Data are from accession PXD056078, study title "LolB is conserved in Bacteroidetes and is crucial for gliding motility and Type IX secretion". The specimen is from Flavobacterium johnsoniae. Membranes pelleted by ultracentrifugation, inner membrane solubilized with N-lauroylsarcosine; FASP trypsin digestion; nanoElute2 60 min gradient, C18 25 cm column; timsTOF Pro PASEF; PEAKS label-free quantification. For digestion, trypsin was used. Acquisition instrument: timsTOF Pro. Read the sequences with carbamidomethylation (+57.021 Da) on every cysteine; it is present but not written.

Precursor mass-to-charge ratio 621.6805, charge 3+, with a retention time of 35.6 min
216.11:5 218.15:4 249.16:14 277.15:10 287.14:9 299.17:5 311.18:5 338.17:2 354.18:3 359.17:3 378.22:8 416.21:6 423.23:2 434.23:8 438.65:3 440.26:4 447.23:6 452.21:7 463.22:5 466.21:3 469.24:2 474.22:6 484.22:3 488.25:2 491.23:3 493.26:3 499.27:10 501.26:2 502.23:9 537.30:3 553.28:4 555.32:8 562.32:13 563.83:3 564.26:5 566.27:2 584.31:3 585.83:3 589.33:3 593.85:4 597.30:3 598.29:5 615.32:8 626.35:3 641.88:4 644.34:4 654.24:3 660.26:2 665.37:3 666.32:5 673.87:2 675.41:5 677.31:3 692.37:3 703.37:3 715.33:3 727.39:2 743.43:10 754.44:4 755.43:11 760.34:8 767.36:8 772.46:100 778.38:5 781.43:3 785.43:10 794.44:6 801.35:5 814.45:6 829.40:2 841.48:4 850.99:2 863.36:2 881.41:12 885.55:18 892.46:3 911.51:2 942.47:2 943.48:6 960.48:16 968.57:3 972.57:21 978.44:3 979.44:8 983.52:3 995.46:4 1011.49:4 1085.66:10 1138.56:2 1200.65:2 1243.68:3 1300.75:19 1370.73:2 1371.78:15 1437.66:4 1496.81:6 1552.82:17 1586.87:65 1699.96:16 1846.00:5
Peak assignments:
218.15: y2
249.16: a2
277.15: b2
287.14: TNA internal
378.22: y7-NH3++
416.21: y4-H2O
434.23: y4
562.32: y5
593.85: y11++
626.35: PLKTDA internal
641.88: y12-H2O++
675.41: y6
677.31: b6
743.43: y14++
754.44: y7-H2O
755.43: y7-NH3
772.46: y7
778.38: b7
785.43: y15-NH3++
814.45: b15-H2O++
841.48: y16-H2O++
885.55: y8
960.48: b9-H2O
972.57: y9
1085.66: y10
1300.75: y12
1371.78: y13
1586.87: y15
1699.96: y16
Top candidate: YLTNANTISIPLKTDAK
Posterior probability: 99%
Molecular formula: C83H139N21O27 | Mass error: +2.5 ppm | Matched intensity: 58% | Backbone bonds with an ion: 14 of 16 | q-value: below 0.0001 | Neutral mass: 1862.020 Da | Residues the ladder does not order: T14-D15, A16-K17